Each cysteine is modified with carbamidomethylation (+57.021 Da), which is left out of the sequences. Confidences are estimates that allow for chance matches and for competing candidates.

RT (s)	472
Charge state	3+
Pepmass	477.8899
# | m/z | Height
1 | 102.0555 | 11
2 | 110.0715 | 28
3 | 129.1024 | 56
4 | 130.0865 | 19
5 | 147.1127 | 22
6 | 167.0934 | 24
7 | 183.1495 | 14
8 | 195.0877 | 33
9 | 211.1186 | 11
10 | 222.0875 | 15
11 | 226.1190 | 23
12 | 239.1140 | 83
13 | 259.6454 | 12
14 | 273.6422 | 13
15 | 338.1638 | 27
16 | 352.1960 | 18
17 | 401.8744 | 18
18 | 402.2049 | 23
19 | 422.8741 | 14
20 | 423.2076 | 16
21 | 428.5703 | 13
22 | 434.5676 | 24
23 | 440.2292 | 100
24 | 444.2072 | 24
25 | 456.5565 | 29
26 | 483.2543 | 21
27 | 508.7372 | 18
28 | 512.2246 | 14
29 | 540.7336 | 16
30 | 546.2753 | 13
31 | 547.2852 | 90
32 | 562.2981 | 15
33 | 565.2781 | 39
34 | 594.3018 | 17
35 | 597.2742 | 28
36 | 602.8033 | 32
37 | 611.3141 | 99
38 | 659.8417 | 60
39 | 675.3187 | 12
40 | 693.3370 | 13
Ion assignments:
239.1140	b2
129.1024	y1-H2O
565.2781	y10-CH4SO^2+
456.5565	precursor-CH4SO^3+
110.0715	imm. H
597.2742	y10^2+
338.1638	b6^2+
444.2072	y11^3+
147.1127	y1
130.0865	y1-NH3
508.7372	y9-CH4SO^2+
352.1960	b3
540.7336	y9^2+
512.2246	y8^2+
693.3370	y6-CH4SO
546.2753	b5
273.6422	b5^2+
675.3187	b6
102.0555	imm. E
211.1186	a2
Match: THLGHEM[Oxidation]M[Oxidation]GMKK
Confidence in the match: possible
Other possibilities: THLGHEM[Oxidation]MGM[Oxidation]KK [unlikely]; THLGHEMM[Oxidation]GM[Oxidation]KK [unlikely]
Species: Nasonia vitripennis

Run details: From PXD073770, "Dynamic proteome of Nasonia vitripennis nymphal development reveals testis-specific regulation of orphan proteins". organism=Nasonia vitripennis. Enzyme used for proteolysis: trypsin. The mass spectrometer was Q Exactive HF.